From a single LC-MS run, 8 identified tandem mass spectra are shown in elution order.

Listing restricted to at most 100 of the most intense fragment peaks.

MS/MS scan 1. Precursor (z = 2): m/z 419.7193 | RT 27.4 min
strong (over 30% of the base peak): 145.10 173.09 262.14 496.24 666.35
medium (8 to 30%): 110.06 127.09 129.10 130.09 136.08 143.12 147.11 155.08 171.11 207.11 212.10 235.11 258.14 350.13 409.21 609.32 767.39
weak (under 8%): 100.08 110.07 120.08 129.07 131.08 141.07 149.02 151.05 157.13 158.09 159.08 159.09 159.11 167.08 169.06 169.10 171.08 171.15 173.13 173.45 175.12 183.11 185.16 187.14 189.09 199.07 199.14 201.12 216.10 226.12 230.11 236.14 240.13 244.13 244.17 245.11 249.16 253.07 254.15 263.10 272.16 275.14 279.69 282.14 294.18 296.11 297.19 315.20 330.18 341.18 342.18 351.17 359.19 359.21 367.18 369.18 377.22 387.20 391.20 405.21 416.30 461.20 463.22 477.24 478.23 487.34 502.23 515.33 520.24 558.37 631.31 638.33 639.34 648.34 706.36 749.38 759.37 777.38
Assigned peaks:
666.35	y6
496.24	y4
145.10	a2
262.14	y2
173.09	b2
409.21	y3
147.11	y1
129.10	y1-H2O
609.32	y5
143.12	internal-GI-CO
350.13	internal-SFD
767.39	y7
212.10	b3-H2O
258.14	internal-GIS
207.11	internal-SF-CO
130.09	y1-NH3
155.08	b2-H2O
171.11	internal-GI
235.11	internal-SF
244.13	y2-H2O
240.13	internal-GIS-H2O
159.08	internal-TG
120.08	F immonium
478.23	y4-H2O
201.12	internal-IS
648.34	y6-H2O
254.15	internal-TGI-H2O
749.38	y7-H2O
131.08	internal-TG-CO
263.10	internal-FD
245.11	y2-NH3
141.07	internal-TG-H2O
391.20	y3-H2O
272.16	internal-TGI
463.22	internal-ISFD
173.13	internal-IS-CO
230.11	b3
359.19	internal-TGIS
405.21	internal-GISF
183.11	internal-IS-H2O
Sequences that fit:
* ATGISFDK - 99%

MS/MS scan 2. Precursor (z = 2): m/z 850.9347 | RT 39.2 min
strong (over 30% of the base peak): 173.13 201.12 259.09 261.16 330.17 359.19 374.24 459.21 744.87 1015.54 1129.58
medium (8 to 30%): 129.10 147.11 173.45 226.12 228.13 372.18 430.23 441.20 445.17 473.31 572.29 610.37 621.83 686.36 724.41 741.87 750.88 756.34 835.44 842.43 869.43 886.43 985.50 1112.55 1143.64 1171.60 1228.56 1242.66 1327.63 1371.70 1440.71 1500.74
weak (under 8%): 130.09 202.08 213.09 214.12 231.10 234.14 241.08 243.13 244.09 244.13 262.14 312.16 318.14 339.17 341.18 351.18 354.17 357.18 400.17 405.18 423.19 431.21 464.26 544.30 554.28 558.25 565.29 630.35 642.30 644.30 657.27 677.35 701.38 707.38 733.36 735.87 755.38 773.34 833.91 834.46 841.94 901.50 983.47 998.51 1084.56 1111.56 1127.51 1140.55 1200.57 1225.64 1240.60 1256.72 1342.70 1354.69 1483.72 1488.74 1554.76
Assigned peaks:
173.13	a2
1129.58	y9
201.12	b2
1015.54	y8
459.21	b4
261.16	y2
374.24	y3
330.17	b3
259.09	internal-EE
1242.66	y10
147.11	y1
129.10	y1-H2O
724.41	y6
750.88	y12²⁺
473.31	y4
1112.55	y9-NH3
610.37	y5
1371.70	y11
1500.74	y12
441.20	b4-H2O
621.83	y10²⁺
372.18	internal-IEE
1228.56	b10
1327.63	b11
835.44	y7-NH3
741.87	y12-H2O²⁺
1440.71	b12
572.29	b5
228.13	internal-LN
686.36	y11²⁺
244.13	y2-NH3
241.08	internal-EE-H2O
130.09	y1-NH3
431.21	a4
998.51	y8-NH3
231.10	internal-EE-CO
1225.64	y10-NH3
354.17	internal-IEE-H2O
544.30	a5
1483.72	y12-NH3
841.94	parent-H2O²⁺
565.29	y9²⁺
312.16	b3-H2O
243.13	internal-IE
554.28	b5-H2O
357.18	internal-ELN
1354.69	y11-NH3
464.26	internal-NHVL
351.18	internal-NHV
1554.76	b13
1200.57	a10
707.38	y6-NH3
339.17	internal-ELN-H2O
677.35	y11-H2O²⁺
Sequences that fit:
* SIEELNYQNHVLNK - 99%
Apparently also in the isolation window: VNPGYSVVLEGHTDSK, 2+, precursor 851.43. Ions: b2 214.12, y2 234.14, y6 644.30, y7 773.34, y8 886.43, y9 985.50, y10 1084.56, y11 1171.60, y14 1488.74

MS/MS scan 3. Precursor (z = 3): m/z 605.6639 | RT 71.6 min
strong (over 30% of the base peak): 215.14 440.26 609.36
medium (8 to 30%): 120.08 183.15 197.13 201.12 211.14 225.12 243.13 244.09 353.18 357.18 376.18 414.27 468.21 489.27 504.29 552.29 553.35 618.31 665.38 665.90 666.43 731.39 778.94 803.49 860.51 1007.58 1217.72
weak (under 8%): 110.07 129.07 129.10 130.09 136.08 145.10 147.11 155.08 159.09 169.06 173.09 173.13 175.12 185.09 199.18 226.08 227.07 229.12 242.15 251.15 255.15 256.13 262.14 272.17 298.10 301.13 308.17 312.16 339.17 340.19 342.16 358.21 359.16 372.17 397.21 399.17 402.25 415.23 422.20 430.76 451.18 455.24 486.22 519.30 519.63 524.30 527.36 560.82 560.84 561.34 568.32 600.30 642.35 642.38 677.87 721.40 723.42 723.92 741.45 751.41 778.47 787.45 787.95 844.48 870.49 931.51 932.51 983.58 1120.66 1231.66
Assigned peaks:
731.39	y6
618.31	y5
357.18	b4-H2O
489.27	y4
376.18	y3
129.10	y1-H2O
932.51	y8 iso1
931.51	y8
173.09	b2
147.11	y1
145.10	a2
262.14	y2
844.48	y7
600.30	y5-H2O
256.13	b3-H2O
130.09	y1-NH3
155.08	b2-H2O
359.16	y3-NH3
Sequences that fit:
* ATTTPIEGLSLLEINDK - 90%
Apparently also in the isolation window: EIQDIPLFGHIIPAPR, 3+, precursor 606.01. Ions: y1 175.12, b2 243.13, y2 272.17, y4 440.26, b4 486.22, y5 553.35, y6 666.43, y7 803.49, y8 860.51, y9 1007.58, y10 1120.66, y11 1217.72

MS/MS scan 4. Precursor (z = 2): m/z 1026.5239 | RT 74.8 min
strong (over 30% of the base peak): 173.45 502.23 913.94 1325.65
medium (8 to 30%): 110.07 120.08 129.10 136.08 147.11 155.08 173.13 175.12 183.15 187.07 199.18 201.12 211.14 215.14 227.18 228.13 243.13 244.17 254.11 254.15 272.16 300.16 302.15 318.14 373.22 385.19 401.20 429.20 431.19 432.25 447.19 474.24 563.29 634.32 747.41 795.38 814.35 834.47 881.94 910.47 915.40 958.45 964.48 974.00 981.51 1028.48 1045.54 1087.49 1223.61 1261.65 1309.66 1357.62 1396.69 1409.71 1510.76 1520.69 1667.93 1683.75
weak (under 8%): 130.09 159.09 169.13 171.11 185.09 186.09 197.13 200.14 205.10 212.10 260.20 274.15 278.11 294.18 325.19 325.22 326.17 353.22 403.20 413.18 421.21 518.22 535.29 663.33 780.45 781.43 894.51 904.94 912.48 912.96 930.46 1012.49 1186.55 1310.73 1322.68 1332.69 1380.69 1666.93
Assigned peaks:
136.08	Y immonium
429.20	b4
129.10	y1-H2O
300.16	b3
1510.76	y14
1223.61	y11
634.32	y6
1409.71	y13
147.11	y1
747.41	y7
563.29	y5
272.16	a3
910.47	y8
981.51	y9
187.07	b2
964.48	y9-NH3
401.20	a4
432.25	y4
130.09	y1-NH3
260.20	y2
1322.68	y12
Sequences that fit:
* GELEITSVNQAYLAMGDLK - 99%

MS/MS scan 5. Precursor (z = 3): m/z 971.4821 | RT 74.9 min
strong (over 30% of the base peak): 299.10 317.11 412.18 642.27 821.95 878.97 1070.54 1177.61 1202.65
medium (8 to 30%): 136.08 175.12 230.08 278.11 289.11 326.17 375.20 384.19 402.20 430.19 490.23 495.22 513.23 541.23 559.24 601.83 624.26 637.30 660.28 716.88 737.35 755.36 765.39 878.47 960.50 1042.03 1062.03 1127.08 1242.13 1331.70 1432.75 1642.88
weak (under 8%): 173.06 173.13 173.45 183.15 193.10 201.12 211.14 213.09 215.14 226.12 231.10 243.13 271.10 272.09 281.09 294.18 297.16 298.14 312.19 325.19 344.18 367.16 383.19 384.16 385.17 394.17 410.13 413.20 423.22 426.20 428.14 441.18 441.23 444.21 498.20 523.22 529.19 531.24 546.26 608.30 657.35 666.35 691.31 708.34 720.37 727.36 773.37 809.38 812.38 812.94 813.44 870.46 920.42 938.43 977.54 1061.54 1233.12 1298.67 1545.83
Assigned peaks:
1070.54	y18²⁺
1202.65	y10
821.95	y14²⁺
299.10	b4-H2O
317.11	b4
412.18	b5-H2O
642.27	b7-H2O
1177.61	y20²⁺
878.97	y15²⁺
1242.13	y21²⁺
960.50	y16²⁺
1127.08	y19²⁺
375.20	y3
1331.70	y11
1642.88	y14
765.39	y6
1432.75	y12
1042.03	y17²⁺
136.08	Y immonium
230.08	b3
601.83	y10²⁺
878.47	y7
755.36	b8-H2O
637.30	y5
660.28	b7
430.19	b5
541.23	b6-H2O
278.11	internal-YN
175.12	y1
1062.03	y18-NH3²⁺
326.17	internal-IET-H2O
402.20	a5
490.23	y4
716.88	y12²⁺
559.24	b6
289.11	a4
1233.12	y21-H2O²⁺
441.23	internal-PLTE
384.16	internal-GYY
173.06	b2
325.19	internal-NPL
243.13	internal-IE
344.18	internal-IET
977.54	y8
498.20	internal-GYYN
294.18	internal-PLT-H2O
813.44	y14-H2O²⁺ iso1
870.46	y15-NH3²⁺
812.38	b9-H2O
173.13	internal-SI-CO
531.24	a6
201.12	internal-SI
312.19	internal-PLT
773.37	b8
215.14	internal-TI
213.09	internal-ET-H2O
1298.67	y22²⁺
1061.54	y18-H2O²⁺
657.35	y11-H2O²⁺
812.94	y14-H2O²⁺
211.14	internal-PL
226.12	internal-PQ
441.18	internal-YYN
666.35	y11²⁺
183.15	internal-PL-CO
1545.83	y13
231.10	internal-ET
Sequences that fit:
* DGGSIETIGYYNPLTEPQVIKFDAER - 99%

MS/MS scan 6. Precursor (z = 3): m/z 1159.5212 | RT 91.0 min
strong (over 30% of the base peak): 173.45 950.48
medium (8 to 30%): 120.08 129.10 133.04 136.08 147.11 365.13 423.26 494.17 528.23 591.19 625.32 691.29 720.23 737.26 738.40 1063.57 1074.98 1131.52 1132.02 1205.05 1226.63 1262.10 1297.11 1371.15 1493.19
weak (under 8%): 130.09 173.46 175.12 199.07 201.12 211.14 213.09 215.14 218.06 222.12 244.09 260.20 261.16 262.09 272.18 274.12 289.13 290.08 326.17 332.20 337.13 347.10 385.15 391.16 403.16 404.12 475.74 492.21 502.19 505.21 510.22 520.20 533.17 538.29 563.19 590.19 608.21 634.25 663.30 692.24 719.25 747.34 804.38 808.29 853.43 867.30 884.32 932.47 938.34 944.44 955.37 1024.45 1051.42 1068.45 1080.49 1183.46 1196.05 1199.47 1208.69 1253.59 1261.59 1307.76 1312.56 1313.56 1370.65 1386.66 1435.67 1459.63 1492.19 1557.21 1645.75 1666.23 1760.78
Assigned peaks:
950.48	y8
120.08	F immonium
133.04	C(cam) immonium
365.13	b3
1371.15	y22²⁺ iso1
1063.57	y9
738.40	y6
1262.10	y20²⁺ iso1
136.08	Y immonium
1132.02	y18²⁺ iso1
720.23	b6-NH3
1205.05	y19²⁺
1297.11	y21²⁺
737.26	b6
1074.98	y17²⁺
625.32	y5
423.26	y3
129.10	y1-H2O
591.19	b5-NH3
1226.63	y10
528.23	internal-PDLSD
494.17	b4
147.11	y1
1131.52	y18²⁺
691.29	internal-PDLSDY
290.08	internal-C(+57.02)E
1370.65	y22²⁺
260.20	y2
1068.45	b9
1024.45	y16²⁺
262.09	internal-TC(+57.02)
1261.59	y20²⁺
955.37	b8
608.21	b5
244.09	internal-EN
1492.19	y24²⁺
1386.66	y11
538.29	y4
337.13	a3
404.12	internal-C(+57.02)EN
213.09	internal-PD
938.34	b8-NH3
1051.42	b9-NH3
867.30	b7-NH3
218.06	internal-GC(+57.02)
289.13	internal-C(+57.02)K
853.43	y7
944.44	y15²⁺
475.74	y8²⁺
211.14	internal-LP
130.09	y1-NH3
261.16	internal-LF
326.17	internal-LPD
533.17	internal-C(+57.02)ENE
391.16	internal-NEF
719.25	b6-H2O
347.10	internal-GC(+57.02)E
505.21	internal-TC(+57.02)KD
884.32	b7
1196.05	y19-H2O²⁺
1312.56	b21²⁺
201.12	internal-LS
215.14	internal-LT
932.47	y8-H2O
332.20	internal-FAL
520.20	internal-ENEF
Sequences that fit:
* FGC(+57.02)ENEFALFLTC(+57.02)KDEEC(+57.02)YLPDLSDYIK - 99%

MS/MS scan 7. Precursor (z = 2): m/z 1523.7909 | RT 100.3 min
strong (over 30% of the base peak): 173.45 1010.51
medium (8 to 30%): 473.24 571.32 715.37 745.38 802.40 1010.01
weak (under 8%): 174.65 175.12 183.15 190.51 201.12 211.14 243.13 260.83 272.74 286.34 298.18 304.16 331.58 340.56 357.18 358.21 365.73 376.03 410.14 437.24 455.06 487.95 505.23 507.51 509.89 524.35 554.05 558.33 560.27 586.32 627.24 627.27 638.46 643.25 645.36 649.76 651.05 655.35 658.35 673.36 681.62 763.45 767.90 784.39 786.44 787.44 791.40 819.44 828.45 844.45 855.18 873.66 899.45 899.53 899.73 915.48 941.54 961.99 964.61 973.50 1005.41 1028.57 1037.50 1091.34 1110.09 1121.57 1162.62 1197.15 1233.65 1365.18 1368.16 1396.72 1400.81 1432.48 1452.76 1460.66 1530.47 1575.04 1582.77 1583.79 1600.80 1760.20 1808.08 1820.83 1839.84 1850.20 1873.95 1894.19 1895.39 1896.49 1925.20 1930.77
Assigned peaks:
1010.51	y18²⁺ iso1
1010.01	y18²⁺
745.38	y7
571.32	y5
1028.57	b9
899.53	b8
973.50	y9
658.35	y6
786.44	b7
844.45	y8
1233.65	y11
1396.72	y12
175.12	y1
524.35	b5
304.16	y2
1582.77	y14
Sequences that fit:
* ILSPIFDLEPPLEGEYLFEVSSPGIER - 99%

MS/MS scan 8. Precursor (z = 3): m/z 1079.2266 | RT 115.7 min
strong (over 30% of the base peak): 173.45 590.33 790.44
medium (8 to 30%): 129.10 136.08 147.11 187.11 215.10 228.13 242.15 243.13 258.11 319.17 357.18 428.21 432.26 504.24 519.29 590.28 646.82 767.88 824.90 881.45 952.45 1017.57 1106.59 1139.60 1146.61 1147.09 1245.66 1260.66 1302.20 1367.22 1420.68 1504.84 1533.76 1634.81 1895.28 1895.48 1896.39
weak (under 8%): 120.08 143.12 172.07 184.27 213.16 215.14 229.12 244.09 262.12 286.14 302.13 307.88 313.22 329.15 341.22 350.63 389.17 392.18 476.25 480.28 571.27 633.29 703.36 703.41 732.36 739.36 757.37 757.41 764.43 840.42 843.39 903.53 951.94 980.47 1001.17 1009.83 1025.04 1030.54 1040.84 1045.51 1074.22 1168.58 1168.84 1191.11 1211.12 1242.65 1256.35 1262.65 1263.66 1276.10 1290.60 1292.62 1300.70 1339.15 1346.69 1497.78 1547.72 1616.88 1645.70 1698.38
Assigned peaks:
790.44	y8
590.33	y6
1420.68	y13
319.17	y3
519.29	y5
215.10	b2
357.18	internal-ENI
1017.57	y10
1146.61	y11
1634.81	y15
187.11	a2
1533.76	y14
1260.66	y12
432.26	y4
757.37	b8
703.41	y7
120.08	F immonium
286.14	internal-SPT
840.42	b9-H2O
903.53	y9
739.36	b8-H2O
302.13	b3
1242.65	y12-H2O
Sequences that fit:
* DVSPTSGITFLEQLLTIC(+57.02)NENISIASISGR - 99%

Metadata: Organisms in this study: Sulfurospirillum multivorans and Sulfurospirillum cavolei NBRC 109482. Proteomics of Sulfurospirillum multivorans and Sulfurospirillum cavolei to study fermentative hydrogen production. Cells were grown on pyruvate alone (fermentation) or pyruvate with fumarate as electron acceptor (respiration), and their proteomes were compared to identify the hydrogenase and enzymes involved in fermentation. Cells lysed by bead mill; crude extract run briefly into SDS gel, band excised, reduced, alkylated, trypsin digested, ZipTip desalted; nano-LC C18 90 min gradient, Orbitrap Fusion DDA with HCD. Conditions of this sample: material: cells; extract: crude extract, short SDS gel cleanup. The enzyme used for digestion was trypsin. Instrument = Orbitrap Fusion; fragmentation = HCD.